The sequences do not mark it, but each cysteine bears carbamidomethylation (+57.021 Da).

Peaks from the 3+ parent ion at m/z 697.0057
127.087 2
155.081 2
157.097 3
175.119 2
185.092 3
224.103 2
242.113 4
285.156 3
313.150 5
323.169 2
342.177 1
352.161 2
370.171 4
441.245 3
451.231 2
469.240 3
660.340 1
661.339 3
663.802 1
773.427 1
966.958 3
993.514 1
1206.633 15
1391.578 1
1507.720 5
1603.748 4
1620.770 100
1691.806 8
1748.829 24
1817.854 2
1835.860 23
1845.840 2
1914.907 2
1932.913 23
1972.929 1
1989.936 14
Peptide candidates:
1. VGPSGAP(+15.99)GEDGRP(+15.99)GPP(+15.99)GPQGVR - possible
Precursor neutral mass: 2087.995 Da
Labelled peaks: 127.087 GP-CO internal, 155.081 GP internal, 157.097 b2, 175.119 y1, 185.092 PS internal, 224.103 GPS-H2O internal, 242.113 GPS internal, 285.156 QGV internal, 313.150 PSGA internal, 323.169 b4-H2O, 441.245 a6, 451.231 b6-H2O, 469.240 b6, 661.339 y13++, 966.958 y20++, 993.514 y10, 1206.633 y12, 1507.720 y15, 1603.748 y16-NH3, 1620.770 y16, 1691.806 y17, 1748.829 y18, 1817.854 y19-H2O, 1835.860 y19, 1914.907 b21, 1932.913 y20, 1989.936 y21

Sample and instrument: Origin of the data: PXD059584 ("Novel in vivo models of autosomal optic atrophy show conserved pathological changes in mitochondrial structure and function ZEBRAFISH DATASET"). The analysed material came from Danio rerio. Sample details: material: larval heads. The digest was prepared with trypsin. MS instrument: Q Exactive. Fragment m/z values are singly charged equivalents where a charge could be assigned, and as recorded otherwise.